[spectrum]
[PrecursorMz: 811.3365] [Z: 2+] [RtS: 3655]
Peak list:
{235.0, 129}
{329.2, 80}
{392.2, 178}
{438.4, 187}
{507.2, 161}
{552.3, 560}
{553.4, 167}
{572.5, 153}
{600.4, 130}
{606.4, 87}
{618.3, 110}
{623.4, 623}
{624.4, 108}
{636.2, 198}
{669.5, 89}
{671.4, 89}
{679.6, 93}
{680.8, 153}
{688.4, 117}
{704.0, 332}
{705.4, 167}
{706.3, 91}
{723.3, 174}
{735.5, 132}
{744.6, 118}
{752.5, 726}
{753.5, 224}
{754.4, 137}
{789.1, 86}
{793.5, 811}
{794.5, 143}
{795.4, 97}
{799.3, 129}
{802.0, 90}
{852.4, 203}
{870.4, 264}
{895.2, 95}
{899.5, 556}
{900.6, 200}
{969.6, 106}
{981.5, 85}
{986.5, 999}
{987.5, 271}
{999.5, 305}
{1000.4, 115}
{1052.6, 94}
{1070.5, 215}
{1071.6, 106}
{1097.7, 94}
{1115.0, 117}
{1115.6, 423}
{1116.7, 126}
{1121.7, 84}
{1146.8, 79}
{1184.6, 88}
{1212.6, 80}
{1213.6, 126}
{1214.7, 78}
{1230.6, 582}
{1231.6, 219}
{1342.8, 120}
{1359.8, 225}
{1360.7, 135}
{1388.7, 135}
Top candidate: N(+0.98)FEDESFEANGFSK
Posterior probability: 0.90
Mods: deamidation on N1
Molecular formula: C71H96N16O28
Calculated monoisotopic mass: 1620.6580 Da
Precursor mass error: +0.3 ppm
Share of listed intensity explained: 68%
Bond coverage: 10 of 13
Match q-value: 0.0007
Protein: DNA-directed RNA polymerase subunit beta (rpoB, A0A1M5ZRY5)
Position in protein: 1238-1251
Residues whose order the peaks leave open: N1-F2, G11-F12, S13-K14
Peak labels: 392.2 is b3; 438.4 is y4; 507.2 is b4; 552.3 is y5; 553.4 is y5 isotope; 618.3 is b5-H2O; 623.4 is y6; 624.4 is y6 isotope; 636.2 is b5; 705.4 is b6-H2O; 723.3 is b6; 752.5 is y7; 753.5 is y7 isotope; 852.4 is b7-H2O; 870.4 is b7; 899.5 is y8; 900.6 is y8 isotope; 981.5 is b8-H2O; 986.5 is y9; 987.5 is y9 isotope; 999.5 is b8; 1000.4 is b8 isotope; 1070.5 is b9; 1071.6 is b9 isotope; 1115.6 is y10; 1116.7 is y10 isotope; 1184.6 is b10; 1212.6 is y11-H2O; 1230.6 is y11; 1231.6 is y11 isotope; 1359.8 is y12; 1360.7 is y12 isotope; 1388.7 is b12

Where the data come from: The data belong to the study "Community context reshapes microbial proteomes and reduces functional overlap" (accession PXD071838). enzyme=trypsin. MS2 fragmentation method: CID. Fragments were measured at unit resolution, so match them within 0.5 m/z.